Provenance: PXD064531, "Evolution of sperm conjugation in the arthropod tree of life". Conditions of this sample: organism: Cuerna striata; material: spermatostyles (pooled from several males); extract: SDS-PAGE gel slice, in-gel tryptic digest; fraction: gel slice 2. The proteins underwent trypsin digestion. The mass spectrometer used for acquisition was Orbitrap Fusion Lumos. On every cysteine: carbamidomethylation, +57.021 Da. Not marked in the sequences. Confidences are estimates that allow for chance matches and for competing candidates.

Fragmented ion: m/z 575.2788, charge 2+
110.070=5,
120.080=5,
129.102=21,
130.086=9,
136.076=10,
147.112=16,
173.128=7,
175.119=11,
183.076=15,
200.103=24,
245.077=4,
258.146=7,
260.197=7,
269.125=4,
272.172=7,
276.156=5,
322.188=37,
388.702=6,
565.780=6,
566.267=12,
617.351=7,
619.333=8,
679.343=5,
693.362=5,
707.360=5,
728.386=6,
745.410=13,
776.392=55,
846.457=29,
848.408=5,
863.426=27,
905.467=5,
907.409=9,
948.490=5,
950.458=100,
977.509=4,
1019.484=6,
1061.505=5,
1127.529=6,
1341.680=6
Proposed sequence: GDMTQDELLK
Conf.: 0.99
Other possibilities: none close
Formula: C47H80N12O19S
From protein: Uncharacterized protein (g.50116, A0A1B6GGK7)
Protein positions: 5-14
Observed mass: 1148.543 Da
Ions assigned: y1 (147.112); y2 (260.197); y5 (617.351); y6 (745.410); y7 (846.457); y1-H2O (129.102); y1-NH3 (130.086); y6-NH3 (728.386); p-H2O++ (566.267)